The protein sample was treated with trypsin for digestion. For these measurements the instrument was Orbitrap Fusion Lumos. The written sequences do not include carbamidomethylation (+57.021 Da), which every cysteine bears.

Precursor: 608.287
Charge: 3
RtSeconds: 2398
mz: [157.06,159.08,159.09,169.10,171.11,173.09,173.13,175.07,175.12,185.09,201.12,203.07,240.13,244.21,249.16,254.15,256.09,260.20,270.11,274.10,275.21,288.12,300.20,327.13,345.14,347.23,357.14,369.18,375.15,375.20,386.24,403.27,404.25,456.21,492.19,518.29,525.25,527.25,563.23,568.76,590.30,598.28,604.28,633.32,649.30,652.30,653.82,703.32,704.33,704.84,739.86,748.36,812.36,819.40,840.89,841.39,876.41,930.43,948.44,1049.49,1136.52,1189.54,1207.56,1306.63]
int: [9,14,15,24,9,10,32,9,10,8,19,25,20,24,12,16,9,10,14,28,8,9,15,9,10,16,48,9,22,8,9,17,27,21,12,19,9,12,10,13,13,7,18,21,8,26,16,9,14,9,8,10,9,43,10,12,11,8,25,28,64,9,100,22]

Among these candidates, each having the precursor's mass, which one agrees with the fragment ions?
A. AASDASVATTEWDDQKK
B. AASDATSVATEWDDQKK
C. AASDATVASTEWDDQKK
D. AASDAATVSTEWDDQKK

Candidate C: AASDATVASTEWDDQKK. b and y ions that find a matching peak: 13 for A, 16 for B, 18 for C and 15 for D.

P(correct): 99%
Peak labels: 159.08 -> internal-AS, 159.09 -> immonium W, 171.11 -> internal-VA, 173.09 -> internal-AT, 173.13 -> internal-TV-CO, 175.07 -> internal-SD-CO, 201.12 -> internal-TV, 203.07 -> internal-SD, 256.09 -> internal-ASD-H2O, 270.11 -> internal-DAT-H2O, 274.10 -> internal-ASD, 275.21 -> y2+, 288.12 -> internal-DAT, 327.13 -> b4-H2O+, 345.14 -> b4+, 375.15 -> internal-SDAT, 386.24 -> y3-NH3+, 403.27 -> y3+, 518.29 -> y4+, 525.25 -> y8++, 568.76 -> y9++, 598.28 -> b7-H2O+, 604.28 -> y10++, 633.32 -> y5+, 653.82 -> y11++, 739.86 -> y13++, 819.40 -> y6+, 840.89 -> y15++, 841.39 -> y15++ 13C, 876.41 -> y16++, 930.43 -> y7-H2O+, 948.44 -> y7+, 1049.49 -> y8+, 1136.52 -> y9+, 1189.54 -> y10-H2O+, 1207.56 -> y10+, 1306.63 -> y11+